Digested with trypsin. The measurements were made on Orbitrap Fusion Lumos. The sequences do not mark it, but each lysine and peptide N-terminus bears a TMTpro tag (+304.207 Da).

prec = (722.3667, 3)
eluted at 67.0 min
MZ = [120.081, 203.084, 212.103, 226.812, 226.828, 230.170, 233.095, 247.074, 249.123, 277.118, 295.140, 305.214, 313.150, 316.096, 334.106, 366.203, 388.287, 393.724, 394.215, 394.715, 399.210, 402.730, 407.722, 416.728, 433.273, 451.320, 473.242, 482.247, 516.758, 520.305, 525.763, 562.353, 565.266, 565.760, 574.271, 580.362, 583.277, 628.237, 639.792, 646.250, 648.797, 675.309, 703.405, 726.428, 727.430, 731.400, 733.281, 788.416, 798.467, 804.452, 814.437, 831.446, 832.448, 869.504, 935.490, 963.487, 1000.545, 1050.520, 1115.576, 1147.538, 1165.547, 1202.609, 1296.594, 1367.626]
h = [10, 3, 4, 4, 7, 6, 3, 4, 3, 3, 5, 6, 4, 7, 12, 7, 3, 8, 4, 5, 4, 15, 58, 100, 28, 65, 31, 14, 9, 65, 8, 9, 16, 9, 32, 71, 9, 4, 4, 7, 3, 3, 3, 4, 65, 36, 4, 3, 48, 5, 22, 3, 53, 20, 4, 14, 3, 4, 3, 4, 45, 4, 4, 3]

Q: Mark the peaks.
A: 451.320 [y1 +K] | 580.362 [y2 +E] | 727.430 [y3 +F] | 798.467 [y4 +A] | 869.504 [y5 +A] | 1000.545 [y6 +M] | 1115.576 [y7 +D] | 1202.609 [y8 +S] | 433.273 [b1 +Q] | 520.305 [b2 +S] | 731.400 [b4 +PN] | 832.448 [b5 +T] | 963.487 [b6 +M] | 1050.520 [b7 +S] | 1165.547 [b8 +D] | 1296.594 [b9 +M] | 1367.626 [b10 +A] | 562.353 [y2-H2O] | 814.437 [b5-H2O] | 1147.538 [b8-H2O] | 703.405 [a4] | 804.452 [a5] | 935.490 [a6] | 203.084 [internal MA] | 212.103 [internal PN] | 233.095 [internal TM] | 247.074 [internal DM] | 249.123 [internal FE-CO] | 277.118 [internal FE] | 295.140 [internal PNT-H2O] | 313.150 [internal PNT] | 316.096 [internal MSD-H2O] | 334.106 [internal MSD] | 646.250 [internal PNTMSD] | 120.081 [imm(F)] | 305.214 [whole tag]

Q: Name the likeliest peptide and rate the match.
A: QSPNTMSDMAAFEK [99%]

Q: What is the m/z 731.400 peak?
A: Assignment for m/z 731.400: b4, i.e. the first 4 residues (QSPN), charge 1+.

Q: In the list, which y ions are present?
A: y1, y2, y3, y4, y5, y6, y7 and y8.

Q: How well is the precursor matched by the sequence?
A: The theoretical m/z is 722.3669, which gives an error of -0.3 ppm.

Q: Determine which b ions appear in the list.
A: b1, b2, b4, b5, b6, b7, b8, b9 and b10.